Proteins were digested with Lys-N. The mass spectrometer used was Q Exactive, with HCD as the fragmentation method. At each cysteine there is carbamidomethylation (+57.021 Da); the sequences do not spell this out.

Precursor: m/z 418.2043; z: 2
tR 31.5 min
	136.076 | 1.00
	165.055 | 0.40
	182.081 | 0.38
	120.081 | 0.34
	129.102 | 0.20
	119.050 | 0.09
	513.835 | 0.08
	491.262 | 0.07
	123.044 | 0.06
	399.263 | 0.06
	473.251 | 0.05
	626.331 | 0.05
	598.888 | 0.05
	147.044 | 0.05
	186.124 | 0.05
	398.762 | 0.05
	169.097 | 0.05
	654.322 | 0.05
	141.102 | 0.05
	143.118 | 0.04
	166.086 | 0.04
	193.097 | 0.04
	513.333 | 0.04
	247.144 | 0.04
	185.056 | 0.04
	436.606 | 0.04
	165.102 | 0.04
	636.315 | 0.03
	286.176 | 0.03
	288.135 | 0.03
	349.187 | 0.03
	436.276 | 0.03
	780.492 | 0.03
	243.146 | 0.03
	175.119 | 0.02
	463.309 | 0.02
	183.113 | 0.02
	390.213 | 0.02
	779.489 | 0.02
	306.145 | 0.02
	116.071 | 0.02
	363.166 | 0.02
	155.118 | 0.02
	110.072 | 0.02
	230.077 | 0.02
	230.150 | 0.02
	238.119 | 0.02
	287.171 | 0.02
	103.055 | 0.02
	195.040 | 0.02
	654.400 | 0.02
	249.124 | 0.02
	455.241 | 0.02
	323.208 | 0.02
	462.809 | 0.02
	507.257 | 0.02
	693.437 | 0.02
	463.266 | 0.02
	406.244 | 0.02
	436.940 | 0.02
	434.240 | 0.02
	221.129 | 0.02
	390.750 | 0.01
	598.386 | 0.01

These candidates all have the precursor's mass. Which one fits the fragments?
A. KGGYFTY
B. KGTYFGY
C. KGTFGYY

KGTFGYY (C). b and y ions matched: 4 for A, 4 for B and 6 for C.

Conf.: very strong
Peak assignments:
* 120.081 = imm. F
* 136.076 = imm. Y
* 169.097 = b2-NH3
* 182.081 = y1
* 186.124 = b2
* 221.129 = internal-TF-CO
* 249.124 = internal-TF
* 287.171 = b3
* 288.135 = internal-GTF-H2O
* 306.145 = internal-GTF
* 363.166 = internal-GTFG
* 406.244 = a4
* 434.240 = b4
* 463.266 = a5
* 473.251 = b5-H2O
* 491.262 = b5
* 626.331 = a6
* 636.315 = b6-H2O
* 654.322 = b6